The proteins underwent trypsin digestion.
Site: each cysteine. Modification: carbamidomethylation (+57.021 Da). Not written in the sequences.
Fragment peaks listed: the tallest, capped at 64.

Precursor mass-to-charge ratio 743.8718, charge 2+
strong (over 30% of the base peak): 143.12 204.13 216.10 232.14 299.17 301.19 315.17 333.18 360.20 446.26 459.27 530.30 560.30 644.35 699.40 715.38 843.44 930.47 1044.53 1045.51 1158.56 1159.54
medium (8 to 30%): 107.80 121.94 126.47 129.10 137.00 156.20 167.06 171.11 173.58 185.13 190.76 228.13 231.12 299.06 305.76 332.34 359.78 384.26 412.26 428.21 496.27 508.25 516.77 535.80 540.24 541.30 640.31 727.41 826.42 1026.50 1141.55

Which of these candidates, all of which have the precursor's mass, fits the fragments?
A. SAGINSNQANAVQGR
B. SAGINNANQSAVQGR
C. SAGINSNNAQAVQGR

Final answer: A, SAGINSNQANAVQGR.

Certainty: 95%
Marked peaks: b3 = 216.10, int(IN) = 228.13, y2 = 232.14, int(AVQ) = 299.17, int(INS) = 315.17, y3 = 360.20, y4 = 459.27, y5 = 530.30, y6 = 644.35, y7 = 715.38, y8-NH3 = 826.42, y8 = 843.44, y10-H2O = 1026.50, y10 = 1044.53, y11 = 1158.56